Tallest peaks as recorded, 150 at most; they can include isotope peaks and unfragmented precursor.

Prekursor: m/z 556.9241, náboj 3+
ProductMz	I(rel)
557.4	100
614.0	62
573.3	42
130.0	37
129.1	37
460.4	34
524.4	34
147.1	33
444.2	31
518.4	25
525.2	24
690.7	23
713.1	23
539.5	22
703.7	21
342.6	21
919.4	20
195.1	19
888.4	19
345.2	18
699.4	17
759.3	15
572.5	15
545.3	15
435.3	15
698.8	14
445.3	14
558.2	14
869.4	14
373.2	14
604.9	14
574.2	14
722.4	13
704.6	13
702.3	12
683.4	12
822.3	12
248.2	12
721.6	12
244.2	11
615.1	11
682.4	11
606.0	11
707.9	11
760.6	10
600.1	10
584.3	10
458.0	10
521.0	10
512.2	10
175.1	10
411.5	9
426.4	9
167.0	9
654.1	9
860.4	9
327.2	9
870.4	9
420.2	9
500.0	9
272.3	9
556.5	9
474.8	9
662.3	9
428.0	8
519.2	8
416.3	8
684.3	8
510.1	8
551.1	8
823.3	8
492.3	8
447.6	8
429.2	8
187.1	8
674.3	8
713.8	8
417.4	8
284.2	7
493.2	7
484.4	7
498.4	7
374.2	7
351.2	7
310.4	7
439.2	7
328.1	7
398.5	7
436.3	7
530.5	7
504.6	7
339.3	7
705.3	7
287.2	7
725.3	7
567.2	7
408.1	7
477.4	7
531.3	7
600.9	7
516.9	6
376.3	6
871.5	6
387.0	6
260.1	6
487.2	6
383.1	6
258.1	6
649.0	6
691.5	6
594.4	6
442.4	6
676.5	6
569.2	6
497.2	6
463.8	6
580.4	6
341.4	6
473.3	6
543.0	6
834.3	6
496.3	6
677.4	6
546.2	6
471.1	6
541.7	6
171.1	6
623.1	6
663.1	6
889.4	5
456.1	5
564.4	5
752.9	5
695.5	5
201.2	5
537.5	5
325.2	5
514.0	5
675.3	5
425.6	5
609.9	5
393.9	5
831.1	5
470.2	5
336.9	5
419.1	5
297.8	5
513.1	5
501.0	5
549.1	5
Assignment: RSEAEEGEVRT[Phospho]PTK (prob. 0.98)
Molecular formula: C64H110N21O29P | Precursor mass error: -0.7 ppm | Matched intensity: 20% | Bonds covered: 10 of 13 | From protein: Band 4.1-like protein 1 (Epb41l1, Q9Z2H5) | Measured neutral mass: 1667.750 Da
Annotation: 573.3 b5 | 129.1 a1 | 524.4 precursor-H3PO4+++ | 147.1 y1 | 444.2 b4 | 888.4 b8 | 345.2 y3 or a3 | 759.3 b7 | 373.2 b3 | 574.2 b5 13C | 702.3 b6 | 683.4 y6-H3PO4 | 248.2 y2 | 244.2 b2 | 682.4 y5 | 484.4 y8++ | 649.0 y11++ | 889.4 b8 13C

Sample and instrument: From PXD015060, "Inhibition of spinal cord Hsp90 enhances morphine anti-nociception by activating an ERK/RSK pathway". The origin of the sample is Mus musculus. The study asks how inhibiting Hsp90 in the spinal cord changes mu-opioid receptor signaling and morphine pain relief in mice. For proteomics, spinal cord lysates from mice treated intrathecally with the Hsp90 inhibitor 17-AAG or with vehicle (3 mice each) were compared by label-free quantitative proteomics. Experimental condition: material: spinal cord lysate; extract: SDS-PAGE gel slice, in-gel trypsin digest. Instrument = Orbitrap Fusion Lumos. Fragments were measured at unit resolution, so match them within 0.5 m/z.